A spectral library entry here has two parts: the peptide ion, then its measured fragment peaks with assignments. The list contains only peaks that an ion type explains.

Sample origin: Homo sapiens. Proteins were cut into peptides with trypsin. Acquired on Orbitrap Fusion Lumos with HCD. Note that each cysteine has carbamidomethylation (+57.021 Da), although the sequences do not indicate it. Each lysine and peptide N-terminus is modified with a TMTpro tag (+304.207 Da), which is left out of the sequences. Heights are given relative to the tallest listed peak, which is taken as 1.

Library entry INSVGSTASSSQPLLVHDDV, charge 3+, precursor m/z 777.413
```text
110.071; 0.129 <immonium H>
215.102; 0.240 <y2-H2O>
237.134; 0.137 <int VH>
253.093; 0.223 <int HD>
324.228; 0.212 <int PLL>
368.120; 0.110 <int HDD>
418.299; 0.217 <b1>
467.188; 0.140 <y4-H2O>
485.199; 0.879 <y4>
532.342; 0.221 <b2>
584.267; 0.279 <y5>
601.363; 0.308 <b3-H2O>
619.374; 1.000 <b3>
697.351; 0.165 <y6>
700.431; 0.126 <b4-H2O>
718.442; 0.548 <b4>
775.463; 0.563 <b5>
844.485; 0.180 <b6-H2O>
862.495; 0.286 <b6>
907.488; 0.556 <y8>
945.532; 0.112 <b7-H2O>
1018.525; 0.119 <y9-NH3>
```
Chance of being right: 0.99

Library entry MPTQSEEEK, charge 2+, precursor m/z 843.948
```text
305.214; 0.217 <intact tag>
408.260; 0.340 <a1>
436.255; 1.000 <b1>
451.320; 0.262 <y1>
580.363; 0.161 <y2>
626.324; 0.058 <y8++>
634.356; 0.086 <b3>
672.283; 0.035 <int PTQSEE>
709.406; 0.156 <y3>
762.415; 0.083 <b4>
834.944; 0.094 <prec-H2O++>
838.449; 0.118 <y4>
849.446; 0.042 <b5>
925.481; 0.245 <y5>
978.491; 0.065 <b6>
1036.513; 0.054 <y6-NH3>
1053.538; 0.071 <y6>
1090.503; 0.037 <b7-NH3>
1107.532; 0.106 <b7>
1154.586; 0.056 <y7>
1233.632; 0.069 <y8-H2O>
1236.574; 0.107 <b8>
1251.640; 0.952 <y8>
```
Chance of being right: 0.99